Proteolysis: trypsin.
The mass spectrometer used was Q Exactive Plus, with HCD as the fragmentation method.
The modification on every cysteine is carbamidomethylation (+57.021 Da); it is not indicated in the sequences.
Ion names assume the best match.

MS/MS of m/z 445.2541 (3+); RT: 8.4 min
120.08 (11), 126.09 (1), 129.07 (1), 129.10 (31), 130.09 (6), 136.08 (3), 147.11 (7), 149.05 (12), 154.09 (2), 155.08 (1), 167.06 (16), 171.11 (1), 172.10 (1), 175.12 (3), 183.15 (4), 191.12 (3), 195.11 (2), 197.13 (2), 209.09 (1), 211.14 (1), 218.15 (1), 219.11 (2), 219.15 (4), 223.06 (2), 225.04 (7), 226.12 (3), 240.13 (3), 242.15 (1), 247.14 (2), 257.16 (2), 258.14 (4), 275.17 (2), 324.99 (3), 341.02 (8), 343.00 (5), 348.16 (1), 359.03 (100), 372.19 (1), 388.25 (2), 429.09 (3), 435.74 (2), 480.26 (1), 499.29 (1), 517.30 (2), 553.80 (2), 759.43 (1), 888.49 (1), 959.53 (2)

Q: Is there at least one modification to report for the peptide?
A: None to report.

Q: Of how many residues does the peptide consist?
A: 11 residues.

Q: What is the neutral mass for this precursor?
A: 1332.740 Da, found by subtracting 1.00728 from the m/z and multiplying the difference by 3.

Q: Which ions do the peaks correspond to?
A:
120.08,imm. F
129.10,y1-H2O
130.09,y1-NH3
147.11,y1
211.14,b2-NH3
257.16,y2-H2O
258.14,y2-NH3
275.17,y2
388.25,y3
435.74,y7-H2O++
480.26,y8++
499.29,y4-H2O
517.30,y4
553.80,y9++
759.43,y6
888.49,y7
959.53,y8

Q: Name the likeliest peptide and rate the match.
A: KVFAENKEIQK (very high)